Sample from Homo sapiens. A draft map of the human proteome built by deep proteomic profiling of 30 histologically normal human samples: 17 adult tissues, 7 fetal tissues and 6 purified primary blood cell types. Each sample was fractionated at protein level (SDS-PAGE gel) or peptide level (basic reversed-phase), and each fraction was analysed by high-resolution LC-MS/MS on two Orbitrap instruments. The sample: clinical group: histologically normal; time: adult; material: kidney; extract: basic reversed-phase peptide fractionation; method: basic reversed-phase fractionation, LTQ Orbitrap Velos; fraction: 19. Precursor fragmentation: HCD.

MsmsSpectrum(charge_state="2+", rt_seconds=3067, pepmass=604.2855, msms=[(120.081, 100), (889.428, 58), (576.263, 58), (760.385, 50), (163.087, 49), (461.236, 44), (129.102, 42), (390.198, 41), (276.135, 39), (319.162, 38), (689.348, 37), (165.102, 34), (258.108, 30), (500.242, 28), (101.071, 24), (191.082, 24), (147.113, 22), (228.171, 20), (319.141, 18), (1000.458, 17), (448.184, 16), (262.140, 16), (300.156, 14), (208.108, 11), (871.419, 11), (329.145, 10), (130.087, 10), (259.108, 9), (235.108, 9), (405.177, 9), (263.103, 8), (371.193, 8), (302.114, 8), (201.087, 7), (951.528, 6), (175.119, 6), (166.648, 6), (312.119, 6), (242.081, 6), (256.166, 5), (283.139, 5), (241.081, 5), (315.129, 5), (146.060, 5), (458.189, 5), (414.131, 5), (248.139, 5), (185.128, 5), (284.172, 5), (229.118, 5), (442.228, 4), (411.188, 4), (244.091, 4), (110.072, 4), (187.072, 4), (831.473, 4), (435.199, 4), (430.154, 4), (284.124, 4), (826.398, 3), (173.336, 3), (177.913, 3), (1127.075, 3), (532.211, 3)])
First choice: [Carbamyl]-FQEALDAAGDK
Match confidence: 0.99
Mods: carbamylation on the N-terminus; Elemental formula: C51H78N14O20; Cleavages seen: 10 of 10; Protein: Thioredoxin (TXN, P10599); Location: 11-21; Precursor neutral mass: 1206.556 Da
Assigned peaks:
m/z 147.113: y(1) +K
m/z 262.140: y(2) +D
m/z 319.162: y(3) +G
m/z 390.198: y(4) +A
m/z 461.236: y(5) +A
m/z 576.263: y(6) +D
m/z 689.348: y(7) +L
m/z 760.385: y(8) +A
m/z 889.428: y(9) +E
m/z 191.082: b(1) +[Carbamyl]-F
m/z 319.141: b(2) +Q
m/z 448.184: b(3) +E
m/z 129.102: y(1)-H2O
m/z 130.087: y(1)-NH3
m/z 871.419: y(9)-H2O
m/z 1000.458: y(10)-NH3
m/z 500.242: y(10)-H2O²⁺
m/z 302.114: b(2)-NH3
m/z 163.087: a(1)
m/z 185.128: int. AL
m/z 187.072: int. DA
m/z 201.087: int. EA
m/z 229.118: int. LD
m/z 244.091: int. AGD
m/z 258.108: int. QE
m/z 300.156: int. ALD
m/z 315.129: int. DAAG
m/z 329.145: int. QEA
m/z 371.193: int. ALDA
m/z 442.228: int. QEAL
m/z 101.071: immonium Q
m/z 120.081: immonium F